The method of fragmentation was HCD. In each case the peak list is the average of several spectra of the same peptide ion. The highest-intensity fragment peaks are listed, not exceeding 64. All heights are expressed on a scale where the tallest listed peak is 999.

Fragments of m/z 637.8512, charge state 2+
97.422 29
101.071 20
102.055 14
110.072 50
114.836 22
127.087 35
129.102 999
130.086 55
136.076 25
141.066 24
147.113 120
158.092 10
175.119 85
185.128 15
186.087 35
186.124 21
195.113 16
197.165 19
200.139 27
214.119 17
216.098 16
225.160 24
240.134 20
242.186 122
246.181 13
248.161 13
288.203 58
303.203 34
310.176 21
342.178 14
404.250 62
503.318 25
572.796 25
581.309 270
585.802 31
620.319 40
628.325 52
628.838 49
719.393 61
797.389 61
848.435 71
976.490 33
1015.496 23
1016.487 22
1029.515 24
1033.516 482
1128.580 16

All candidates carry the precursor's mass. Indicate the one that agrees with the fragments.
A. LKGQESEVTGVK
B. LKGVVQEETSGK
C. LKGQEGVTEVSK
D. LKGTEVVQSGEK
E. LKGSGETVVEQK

The answer is A, LKGQESEVTGVK.

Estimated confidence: secure, 99%
Identified fragments:
m/z 101.071: immonium Q
m/z 102.055: immonium E
m/z 129.102: y1-H2O
m/z 130.086: y1-NH3
m/z 147.113: y1
m/z 158.092: int GQ-CO
m/z 186.087: int GQ
m/z 186.124: int KG
m/z 225.160: b2-NH3
m/z 242.186: b2
m/z 246.181: y2
m/z 303.203: y3
m/z 404.250: y4
m/z 503.318: y5
m/z 572.796: y11-NH3++
m/z 581.309: y11++
m/z 719.393: y7
m/z 848.435: y8
m/z 976.490: y9
m/z 1015.496: y10-H2O
m/z 1016.487: y10-NH3
m/z 1029.515: b10
m/z 1033.516: y10
m/z 1128.580: b11